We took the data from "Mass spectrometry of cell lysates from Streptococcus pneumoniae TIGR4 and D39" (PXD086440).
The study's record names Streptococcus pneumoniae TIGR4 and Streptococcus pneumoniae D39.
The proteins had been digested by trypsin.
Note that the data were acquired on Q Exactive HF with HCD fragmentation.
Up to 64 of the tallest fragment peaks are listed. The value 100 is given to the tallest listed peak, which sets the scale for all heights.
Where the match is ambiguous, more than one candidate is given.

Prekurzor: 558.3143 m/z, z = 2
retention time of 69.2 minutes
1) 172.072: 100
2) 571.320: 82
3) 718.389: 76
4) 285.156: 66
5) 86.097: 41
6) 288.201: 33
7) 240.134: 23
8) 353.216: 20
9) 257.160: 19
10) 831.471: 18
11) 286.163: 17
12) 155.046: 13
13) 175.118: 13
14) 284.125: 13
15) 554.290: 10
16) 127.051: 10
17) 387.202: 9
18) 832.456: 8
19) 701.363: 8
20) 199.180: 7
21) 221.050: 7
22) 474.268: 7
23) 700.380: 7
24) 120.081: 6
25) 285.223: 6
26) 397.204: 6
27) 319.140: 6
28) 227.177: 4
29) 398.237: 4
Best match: GNLIFPGELR, 0.99
Modified residues: none
Chemical formula: C51H82N14O14
Matched intensity: 86%
Bond coverage: 7 of 9
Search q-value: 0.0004
Protein: tRNA-binding domain-containing protein (SP_1910, A0A0H2URR3)
Measured neutral mass: 1114.614 Da
Stretches of unproven order: G1-N2, G7-E8
Fragment annotation:
immonium L/I	86.10
immonium F	120.08
b2-NH3	155.05
b2	172.07
y1	175.12
LI-CO internal	199.18
LI internal	227.18
a3	257.16
PGE internal	284.13
b3	285.16
y5^2	286.16
y2	288.20
PGEL internal	397.20
b4	398.24
y4	474.27
y5-NH3	554.29
y5	571.32
y6-H2O	700.38
y6-NH3	701.36
y6	718.39
y7	831.47